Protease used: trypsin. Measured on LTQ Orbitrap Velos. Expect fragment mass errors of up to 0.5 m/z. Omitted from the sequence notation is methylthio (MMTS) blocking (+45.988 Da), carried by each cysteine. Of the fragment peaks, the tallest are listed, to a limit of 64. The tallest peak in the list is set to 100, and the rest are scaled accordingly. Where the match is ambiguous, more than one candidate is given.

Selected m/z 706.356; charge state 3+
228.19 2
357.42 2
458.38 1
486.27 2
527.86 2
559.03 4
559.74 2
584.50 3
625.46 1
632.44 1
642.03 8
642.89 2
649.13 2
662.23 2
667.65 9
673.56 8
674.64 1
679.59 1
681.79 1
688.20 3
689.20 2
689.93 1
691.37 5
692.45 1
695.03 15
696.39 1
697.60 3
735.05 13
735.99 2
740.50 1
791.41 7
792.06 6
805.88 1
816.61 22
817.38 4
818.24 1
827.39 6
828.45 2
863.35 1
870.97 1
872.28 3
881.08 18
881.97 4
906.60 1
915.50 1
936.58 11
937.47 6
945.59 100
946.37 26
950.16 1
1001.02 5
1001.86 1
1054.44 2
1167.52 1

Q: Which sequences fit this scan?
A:
  VQEEYSVDINISDSHIIR - 0.99

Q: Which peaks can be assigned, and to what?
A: y7 = 827.39; y9^2 = 527.86; y10^2 = 584.50; y11^2 = 642.03; y12^2 = 691.37; y13^2 = 735.05; y14^2 = 816.61; y15^2 = 881.08; y16^2 = 945.59; y17^3 = 673.56; b2 = 228.19; b4 = 486.27; y16-18^2 = 936.58; y7 iso1 = 828.45

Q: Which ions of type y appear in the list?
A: y7, y9, y10, y11, y12, y13, y14, y15, y16 and y17.

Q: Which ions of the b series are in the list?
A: b2 and b4.

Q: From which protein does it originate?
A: K Homology domain-containing protein (BEMITA_LOCUS978, A0A9P0EW62), residues 445 to 462.

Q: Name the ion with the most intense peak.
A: m/z: 945.59 | Ion: y16^2 | Description: the last 16 residues (EEYSVDINISDSHIIR), charge 2+